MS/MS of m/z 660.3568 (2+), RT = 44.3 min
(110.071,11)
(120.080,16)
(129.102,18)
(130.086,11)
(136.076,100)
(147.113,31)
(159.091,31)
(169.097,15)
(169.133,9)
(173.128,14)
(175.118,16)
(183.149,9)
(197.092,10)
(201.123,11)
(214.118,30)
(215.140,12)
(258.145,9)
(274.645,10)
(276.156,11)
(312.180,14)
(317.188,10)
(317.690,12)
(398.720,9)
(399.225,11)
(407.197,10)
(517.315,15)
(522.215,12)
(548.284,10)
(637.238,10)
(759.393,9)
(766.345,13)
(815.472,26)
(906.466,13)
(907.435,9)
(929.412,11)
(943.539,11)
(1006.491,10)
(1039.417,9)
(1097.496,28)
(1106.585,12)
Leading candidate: VNYQANIWALK
How sure: very strong
PTMs: none | Elemental formula: C62H94N16O16 | Calculated mass: 1318.7034 Da | Mass error: -3.3 ppm | Protein match: S-methyl-5'-thioadenosine phosphorylase (MTAP, Q3MHF7) | Residues: 72-82 | Organism: Bos taurus | Observed mass: 1318.699 Da
Assigned peaks:
* 129.102 = y1-18
* 130.086 = y1-17
* 136.076 = imm Y
* 147.113 = y1
* 159.091 = imm W
* 197.092 = b2-17
* 214.118 = b2
* 517.315 = y4
* 815.472 = y7
* 943.539 = y8
* 1106.585 = y9

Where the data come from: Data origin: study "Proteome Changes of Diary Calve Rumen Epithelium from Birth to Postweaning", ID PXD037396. The sample was sourced from Bos taurus. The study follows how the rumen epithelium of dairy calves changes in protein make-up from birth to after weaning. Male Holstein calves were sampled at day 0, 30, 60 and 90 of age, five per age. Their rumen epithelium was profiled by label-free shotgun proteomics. Recorded for this sample: strain: Holstein; material: rumen epithelium. The protease used was trypsin. Mass spectrometer Q Exactive HF, fragmentation HCD.